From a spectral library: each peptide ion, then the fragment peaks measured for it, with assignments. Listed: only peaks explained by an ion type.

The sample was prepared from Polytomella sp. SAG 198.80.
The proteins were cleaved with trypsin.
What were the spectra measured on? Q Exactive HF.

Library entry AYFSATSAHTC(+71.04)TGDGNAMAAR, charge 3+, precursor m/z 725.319
110.072 : 155 imm(H) | 120.081 : 394 imm(F) | 136.076 : 703 imm(Y)
175.119 : 186 y1 | 207.113 : 1501 a2 | 235.108 : 795 b2
239.114 : 112 internal HT | 283.145 : 173 internal YF-CO | 311.136 : 113 internal YF
317.194 : 199 y3 | 382.175 : 159 b3 | 397.185 : 166 internal TSAH
448.233 : 250 y4 | 519.272 : 312 y5 | 616.289 : 120 y6-NH3
633.317 : 172 y6 | 679.289 : 1676 y13-H2O^2 | 688.296 : 1801 y13^2
690.335 : 3071 y7 | 714.812 : 529 y14-H2O^2 | 758.321 : 562 y15-H2O^2
767.323 : 753 y15^2 | 808.844 : 1080 y16-H2O^2 | 817.852 : 1428 y16^2
844.362 : 1064 y9-H2O | 853.368 : 1490 y17^2 | 862.385 : 2179 y9
887.886 : 2240 y18-H2O^2 | 896.885 : 3149 y18^2 | 961.412 : 819 y19-H2O^2
963.430 : 2551 y10 | 970.419 : 2352 y19^2 | 1137.476 : 6729 y11
1220.498 : 950 y12-H2O | 1238.525 : 10000 y12 | 1375.580 : 4790 y13
1446.616 : 1039 y14
ID confidence: 0.90

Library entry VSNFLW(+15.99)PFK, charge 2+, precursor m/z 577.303
120.080 : 1920 imm(F) | 129.102 : 2382 y1-H2O | 130.086 : 623 y1-NH3
147.112 : 1308 y1 | 276.167 : 497 y2-H2O | 294.179 : 1238 y2
301.149 : 502 b3 | 349.147 : 2282 internal SNF | 375.202 : 803 internal NFL
391.232 : 10000 y3 | 431.186 : 639 b4-NH3 | 447.202 : 2039 internal W(+15.99)PF
448.215 : 805 b4 | 462.229 : 878 internal SNFL | 544.274 : 730 b5-NH3
593.302 : 2099 y4 | 706.389 : 1326 y5 | 853.457 : 3507 y6
967.501 : 3212 y7 | 1054.527 : 3838 y8
ID confidence: 0.90